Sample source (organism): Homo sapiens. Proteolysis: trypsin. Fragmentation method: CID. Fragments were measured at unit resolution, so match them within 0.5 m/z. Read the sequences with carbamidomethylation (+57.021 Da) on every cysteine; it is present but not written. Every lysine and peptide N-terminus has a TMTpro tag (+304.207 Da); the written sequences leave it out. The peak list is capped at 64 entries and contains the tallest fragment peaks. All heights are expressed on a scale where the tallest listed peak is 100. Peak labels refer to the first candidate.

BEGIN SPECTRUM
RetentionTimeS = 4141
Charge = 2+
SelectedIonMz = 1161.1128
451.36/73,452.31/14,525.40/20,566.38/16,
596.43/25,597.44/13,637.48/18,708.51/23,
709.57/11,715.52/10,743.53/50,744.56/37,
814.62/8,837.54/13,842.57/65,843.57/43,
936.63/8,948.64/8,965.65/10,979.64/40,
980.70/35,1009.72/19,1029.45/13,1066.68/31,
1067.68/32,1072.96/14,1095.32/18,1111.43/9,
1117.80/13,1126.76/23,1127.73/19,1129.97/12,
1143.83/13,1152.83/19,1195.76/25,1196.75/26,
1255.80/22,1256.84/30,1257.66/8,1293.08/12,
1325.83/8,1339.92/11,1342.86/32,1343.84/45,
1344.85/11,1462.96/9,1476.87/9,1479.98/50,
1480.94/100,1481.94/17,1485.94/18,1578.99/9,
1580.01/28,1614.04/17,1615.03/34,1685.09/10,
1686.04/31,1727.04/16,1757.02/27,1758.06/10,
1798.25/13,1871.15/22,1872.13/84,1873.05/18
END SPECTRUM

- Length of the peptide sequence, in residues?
  A total of 15 residues.

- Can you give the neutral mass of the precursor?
  2320.211 Da, from (m/z − 1.00728) × 2.

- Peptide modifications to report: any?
  No modification to report.

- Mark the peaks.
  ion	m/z
y1	451.36
y2	566.38
y3	637.48
y4	708.51
y5	837.54
y6	965.65
y7	1066.68
y8	1195.76
y9	1342.86
y10	1479.98
y11	1578.99
b2	525.40
b3	596.43
b4	743.53
b5	842.57
b6	979.64
b7	1126.76
b8	1255.80
b11	1614.04
b14	1871.15
y6-NH3	948.64
y9-NH3	1325.83
a4	715.52
a5	814.62
y1 isotope	452.31
b3 isotope	597.44
y4 isotope	709.57
b5 isotope	843.57
b7 isotope	1127.73

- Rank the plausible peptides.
  1. GYAFVHFETQEAADK | 0.99

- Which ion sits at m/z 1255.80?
  m/z 1255.80 is labelled b8, which refers to the first 8 residues (GYAFVHFE), charge 1+.

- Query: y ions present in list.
  y1, y2, y3, y4, y5, y6, y7, y8, y9, y10 and y11.